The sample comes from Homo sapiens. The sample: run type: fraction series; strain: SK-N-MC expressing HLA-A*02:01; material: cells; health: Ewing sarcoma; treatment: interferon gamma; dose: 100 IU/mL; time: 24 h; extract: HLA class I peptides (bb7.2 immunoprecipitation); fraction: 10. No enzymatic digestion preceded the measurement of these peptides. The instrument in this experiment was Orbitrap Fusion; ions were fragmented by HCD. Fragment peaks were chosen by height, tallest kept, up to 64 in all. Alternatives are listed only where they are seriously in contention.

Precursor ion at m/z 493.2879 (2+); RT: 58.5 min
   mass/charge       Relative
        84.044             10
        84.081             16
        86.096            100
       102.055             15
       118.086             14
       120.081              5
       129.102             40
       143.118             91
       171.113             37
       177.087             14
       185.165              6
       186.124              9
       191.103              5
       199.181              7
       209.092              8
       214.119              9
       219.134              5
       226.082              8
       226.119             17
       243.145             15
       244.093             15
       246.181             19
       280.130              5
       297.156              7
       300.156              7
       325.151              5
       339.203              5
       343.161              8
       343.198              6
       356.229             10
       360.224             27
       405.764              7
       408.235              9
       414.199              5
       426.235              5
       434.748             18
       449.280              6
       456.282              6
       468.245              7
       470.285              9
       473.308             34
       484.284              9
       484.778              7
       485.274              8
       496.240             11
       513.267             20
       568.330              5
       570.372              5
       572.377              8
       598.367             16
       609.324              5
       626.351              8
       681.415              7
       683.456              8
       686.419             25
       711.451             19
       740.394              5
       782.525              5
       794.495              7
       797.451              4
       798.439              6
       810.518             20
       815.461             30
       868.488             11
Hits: {"GLENVINKV": "very strong"}
PTMs: none; Formula: C43H76N12O14; Precursor mass error: +0.9 ppm; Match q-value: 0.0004; Protein: E3 ubiquitin-protein ligase UBR1 (UBR1, Q8IWV7); Location: 799-807; Species: Homo sapiens; Observed mass: 984.561 Da; Residues whose order the peaks leave open: G1-L2
Fragment ions: {"84.044": "immonium E-H2O", "84.081": "immonium K-NH3", "86.096": "immonium L/I", "102.055": "immonium E", "118.086": "y_1+", "143.118": "a_2+", "171.113": "b_2+", "186.124": "int. NV-CO", "214.119": "int. NV", "226.082": "int. EN-H2O", "243.145": "int. NK", "244.093": "int. EN", "246.181": "y_2+", "300.156": "b_3+", "325.151": "int. ENV-H2O", "343.161": "int. ENV", "343.198": "y_3-NH3+", "356.229": "int. INK", "360.224": "y_3+", "408.235": "y_7++", "414.199": "b_4+", "426.235": "b_8-NH3++", "434.748": "b_8++", "456.282": "y_4-NH3+", "473.308": "y_4+", "484.284": "p-H2O++", "484.778": "p-NH3++", "485.274": "a_5+", "496.240": "b_5-NH3+", "513.267": "b_5+", "572.377": "y_5+", "609.324": "b_6-NH3+", "626.351": "b_6+", "686.419": "y_6+", "740.394": "b_7+", "797.451": "y_7-H2O+", "798.439": "y_7-NH3+", "815.461": "y_7+", "868.488": "b_8+"}